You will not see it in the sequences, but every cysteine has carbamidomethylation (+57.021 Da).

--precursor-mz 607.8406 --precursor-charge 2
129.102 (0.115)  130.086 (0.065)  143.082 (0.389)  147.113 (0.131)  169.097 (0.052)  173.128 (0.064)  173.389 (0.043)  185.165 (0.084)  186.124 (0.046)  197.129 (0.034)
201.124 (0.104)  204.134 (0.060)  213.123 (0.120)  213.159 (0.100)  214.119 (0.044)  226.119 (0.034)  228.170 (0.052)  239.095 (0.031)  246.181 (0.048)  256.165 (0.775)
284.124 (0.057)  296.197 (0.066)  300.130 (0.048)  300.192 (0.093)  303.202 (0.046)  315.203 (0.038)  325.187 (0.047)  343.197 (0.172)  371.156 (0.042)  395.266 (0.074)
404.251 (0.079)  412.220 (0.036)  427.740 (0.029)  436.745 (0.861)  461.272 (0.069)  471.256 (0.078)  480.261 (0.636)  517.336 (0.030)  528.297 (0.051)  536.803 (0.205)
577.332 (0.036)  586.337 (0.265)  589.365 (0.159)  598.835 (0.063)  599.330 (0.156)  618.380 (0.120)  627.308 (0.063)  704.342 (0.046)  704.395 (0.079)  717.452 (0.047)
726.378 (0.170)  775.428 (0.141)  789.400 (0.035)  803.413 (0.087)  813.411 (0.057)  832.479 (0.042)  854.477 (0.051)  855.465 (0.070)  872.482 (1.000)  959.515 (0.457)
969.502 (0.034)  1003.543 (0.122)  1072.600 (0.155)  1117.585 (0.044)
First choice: (+43.01)-VLSPADKTNVK, 85% or anything else, 15%
Molecular formula: C52H91N15O18
Intensity explained: 76%
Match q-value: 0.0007
Measured neutral mass: 1213.667 Da
Assigned peaks:
y8: 872.482
y8 2+: 436.745
b2: 256.165
y9 2+: 480.261
y9: 959.515
b1: 143.082
y10 2+: 536.803
b3: 343.197
y5: 589.365
prec-NH3 2+: 599.330
y10: 1072.600
y7: 775.428
y1: 147.113
y1-H2O: 129.102
int. LS: 201.124
y6: 704.395
y9-H2O 2+: 471.256
b8: 855.465
y4: 461.272
y1-NH3: 130.086
int. LS-CO: 173.128
int. PADKTN: 627.308
prec-H2O 2+: 598.835
int. PAD: 284.124
int. PA: 169.097
a2: 228.170
y8-H2O: 854.477
y2: 246.181
b3-H2O: 325.187
int. NV-CO: 186.124
int. NV: 214.119
int. SPAD: 371.156
a3: 315.203
int. PADK: 412.220
b9: 969.502
y8-H2O 2+: 427.740

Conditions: Label-free metaproteomics of stool microbes from healthy volunteers and ulcerative colitis patients, run in parallel with 16S rRNA sequencing, to find proteins differing between the groups. A subset of samples was also enriched with a biotinylated fluorophosphonate probe to profile active serine hydrolases. Experimental condition: organism: human gut microbiota; material: fecal microbes (stool). The sample was digested using trypsin. Instrument: Orbitrap Fusion, HCD.